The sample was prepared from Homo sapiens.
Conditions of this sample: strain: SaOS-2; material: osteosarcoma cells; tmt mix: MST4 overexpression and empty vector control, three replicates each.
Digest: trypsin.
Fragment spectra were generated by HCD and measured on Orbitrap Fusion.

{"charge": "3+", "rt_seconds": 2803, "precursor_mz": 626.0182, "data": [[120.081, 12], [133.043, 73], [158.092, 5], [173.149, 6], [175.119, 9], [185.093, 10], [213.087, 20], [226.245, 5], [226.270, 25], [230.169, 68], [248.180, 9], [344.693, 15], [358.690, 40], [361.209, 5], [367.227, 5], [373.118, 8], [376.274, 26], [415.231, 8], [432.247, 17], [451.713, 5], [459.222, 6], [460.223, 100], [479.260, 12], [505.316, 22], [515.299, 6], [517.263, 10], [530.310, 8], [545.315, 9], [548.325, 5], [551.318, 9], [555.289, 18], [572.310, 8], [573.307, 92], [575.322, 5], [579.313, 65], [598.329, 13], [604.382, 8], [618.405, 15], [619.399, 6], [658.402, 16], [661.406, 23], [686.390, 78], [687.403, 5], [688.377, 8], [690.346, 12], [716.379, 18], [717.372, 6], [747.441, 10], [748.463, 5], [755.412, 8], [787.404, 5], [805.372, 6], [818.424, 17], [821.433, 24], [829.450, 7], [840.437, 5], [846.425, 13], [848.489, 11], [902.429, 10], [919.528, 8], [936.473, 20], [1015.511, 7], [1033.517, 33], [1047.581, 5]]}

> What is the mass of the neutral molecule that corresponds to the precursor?
1875.033 Da, where the mass equals 3 times (m/z − 1.00728).

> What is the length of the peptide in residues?
The peptide is 12 residues long.

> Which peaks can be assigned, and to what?
376.27 [y1], 505.32 [y2], 618.41 [y3], 747.44 [y4], 848.49 [y5], 919.53 [y6], 1047.58 [y7], 361.21 [b1], 432.25 [b2], 579.31 [b3], 716.38 [b4], 358.69 [b4^2], 829.45 [b5], 415.23 [b5^2], 479.26 [b6^2], 551.32 [a3], 688.38 [a4], 120.08 [imm. F], 230.17 [intact tag]

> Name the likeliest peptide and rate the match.
[+229.1629]-MAFHLQATEIEK[+229.1629]
Reliability: secure, 99%

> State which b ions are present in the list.
b1, b2, b3, b4, b5 and b6.